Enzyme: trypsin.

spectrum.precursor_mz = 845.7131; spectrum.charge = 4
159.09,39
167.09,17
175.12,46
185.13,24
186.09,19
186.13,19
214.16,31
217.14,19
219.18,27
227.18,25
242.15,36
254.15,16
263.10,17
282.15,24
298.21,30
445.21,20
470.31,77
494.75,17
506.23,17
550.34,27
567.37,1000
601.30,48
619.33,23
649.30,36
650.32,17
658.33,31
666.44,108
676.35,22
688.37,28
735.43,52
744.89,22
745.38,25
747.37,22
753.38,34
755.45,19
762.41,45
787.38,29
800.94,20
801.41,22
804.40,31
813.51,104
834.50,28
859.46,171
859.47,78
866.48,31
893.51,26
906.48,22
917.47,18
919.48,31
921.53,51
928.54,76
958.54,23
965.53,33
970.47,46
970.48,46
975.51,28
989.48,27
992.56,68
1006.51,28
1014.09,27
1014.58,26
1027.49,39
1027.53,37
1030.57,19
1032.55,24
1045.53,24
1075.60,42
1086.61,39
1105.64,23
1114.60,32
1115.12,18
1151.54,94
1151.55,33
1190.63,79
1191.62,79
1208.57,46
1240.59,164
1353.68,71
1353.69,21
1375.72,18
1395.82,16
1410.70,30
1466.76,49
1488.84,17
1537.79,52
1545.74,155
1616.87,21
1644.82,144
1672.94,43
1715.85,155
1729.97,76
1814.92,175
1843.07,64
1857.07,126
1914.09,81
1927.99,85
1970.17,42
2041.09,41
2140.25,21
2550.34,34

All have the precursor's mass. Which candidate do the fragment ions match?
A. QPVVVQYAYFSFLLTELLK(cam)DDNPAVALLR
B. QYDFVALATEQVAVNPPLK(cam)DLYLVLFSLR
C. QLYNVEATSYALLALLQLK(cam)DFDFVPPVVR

Select C (QLYNVEATSYALLALLQLK(cam)DFDFVPPVVR). Matched fragment ions of the b and y series: 1 for A, 1 for B and 24 for C.

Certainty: 90%
Ion assignments: y5+ = 567.37, b11+ = 1240.59, y6+ = 666.44, y7+ = 813.51, b10-H2O+ = 1151.54, y16+ = 1914.09, y10+ = 1190.63, y4+ = 470.31, y8+ = 928.54, y14+ = 1729.97, b12+ = 1353.68, y26+++ = 992.56, y15+ = 1843.07, b14+ = 1537.79, y24+++ = 921.53, b13+ = 1466.76, b5-NH3+ = 601.30, y1+ = 175.12, y9+ = 1075.60, b19-H2O++ = 1086.61, b2+ = 242.15, b22-NH3+ = 2550.34, a2+ = 214.16, int ALL = 298.21, y11++ = 688.37, b9+ = 1006.51, y5-NH3+ = 550.34, y17++ = 1014.09, int LL = 227.18, int AL = 185.13, b6+ = 747.37, y18+ = 2140.25, y13+ = 1616.87, y11+ = 1375.72, y12+ = 1488.84, int DF = 263.10